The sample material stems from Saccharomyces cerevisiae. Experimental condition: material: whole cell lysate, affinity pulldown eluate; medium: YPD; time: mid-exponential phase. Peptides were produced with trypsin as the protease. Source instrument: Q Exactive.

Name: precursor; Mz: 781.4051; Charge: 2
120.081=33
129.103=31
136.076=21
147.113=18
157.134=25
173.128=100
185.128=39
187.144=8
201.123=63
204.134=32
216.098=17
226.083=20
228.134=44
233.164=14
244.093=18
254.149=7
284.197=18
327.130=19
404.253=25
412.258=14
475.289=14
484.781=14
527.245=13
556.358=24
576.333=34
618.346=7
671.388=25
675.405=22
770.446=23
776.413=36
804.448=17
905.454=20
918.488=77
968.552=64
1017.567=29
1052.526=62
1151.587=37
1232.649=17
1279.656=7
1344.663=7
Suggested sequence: SLENTVNEVTASIGK
Assignment confidence: 0.99
PTMs: none | Chemical formula: C65H112N18O26 | Calculated monoisotopic mass: 1560.7995 Da | Precursor mass error: -2.5 ppm | Bonds covered: 11 of 14
Matched peaks:
120.081=33 unknown
129.103=31 y1-H2O
136.076=21 unknown
147.113=18 y1
157.134=25 unknown
173.128=100 a2
185.128=39 unknown
187.144=8 unknown
201.123=63 b2
204.134=32 y2
216.098=17 internal NT
226.083=20 internal EN-H2O
228.134=44 unknown
233.164=14 unknown
244.093=18 internal EN
254.149=7 unknown
284.197=18 unknown
327.130=19 unknown
404.253=25 y4
412.258=14 unknown
475.289=14 y5
484.781=14 unknown
527.245=13 b5-H2O
556.358=24 unknown
576.333=34 y6
618.346=7 unknown
671.388=25 unknown
675.405=22 y7
770.446=23 unknown
776.413=36 unknown
804.448=17 y8
905.454=20 unknown
918.488=77 y9
968.552=64 unknown
1017.567=29 y10
1052.526=62 unknown
1151.587=37 unknown
1232.649=17 y12
1279.656=7 unknown
1344.663=7 y13-NH3